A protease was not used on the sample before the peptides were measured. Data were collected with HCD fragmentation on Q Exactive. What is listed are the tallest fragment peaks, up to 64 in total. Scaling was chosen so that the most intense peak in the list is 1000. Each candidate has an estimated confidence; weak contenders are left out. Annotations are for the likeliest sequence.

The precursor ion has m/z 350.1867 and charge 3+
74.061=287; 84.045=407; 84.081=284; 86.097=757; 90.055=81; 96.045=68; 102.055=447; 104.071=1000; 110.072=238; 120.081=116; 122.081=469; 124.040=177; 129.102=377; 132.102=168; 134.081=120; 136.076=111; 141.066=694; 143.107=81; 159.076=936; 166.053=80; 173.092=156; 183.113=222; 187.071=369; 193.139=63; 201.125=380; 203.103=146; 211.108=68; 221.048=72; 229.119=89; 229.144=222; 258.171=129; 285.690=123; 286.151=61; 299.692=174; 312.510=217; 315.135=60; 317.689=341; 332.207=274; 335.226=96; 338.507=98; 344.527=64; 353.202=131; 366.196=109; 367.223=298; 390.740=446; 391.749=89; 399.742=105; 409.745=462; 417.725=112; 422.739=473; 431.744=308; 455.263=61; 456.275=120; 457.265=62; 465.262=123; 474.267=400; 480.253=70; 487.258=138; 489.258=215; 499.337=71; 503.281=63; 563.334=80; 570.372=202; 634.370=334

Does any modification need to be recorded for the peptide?
Reportable modification: yes; oxidation on M6.

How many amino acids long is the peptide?
It contains 9 residues.

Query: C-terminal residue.
L/I = leucine or isoleucine.

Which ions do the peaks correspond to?
132.102 (y1); 563.334 (y4); 634.370 (y5); 317.689 (y5^2); 367.223 (y6^2); 431.744 (y7^2); 187.071 (b2); 499.337 (y4-CH4SO); 570.372 (y5-CH4SO); 285.690 (y5-CH4SO^2); 335.226 (y6-CH4SO^2); 422.739 (y7-H2O^2); 487.258 (y8-H2O^2); 159.076 (a2); 84.045 (Imm-E-H2O); 84.081 (Imm-K-NH3); 86.097 (Imm-L/I); 102.055 (Imm-E)

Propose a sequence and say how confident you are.
GEEVAM[Oxidation]RKL 0.99

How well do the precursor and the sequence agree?
The theoretical value, m/z 350.1867, yields a relative error of 0.0 ppm.

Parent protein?
Prelamin-A/C (LMNA, P02545), residues 535 to 543.

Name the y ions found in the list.
y1, y4, y5, y6 and y7.

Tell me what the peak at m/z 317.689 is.
m/z 317.689: y5^2, the last 5 residues (AMRKL), charge 2+.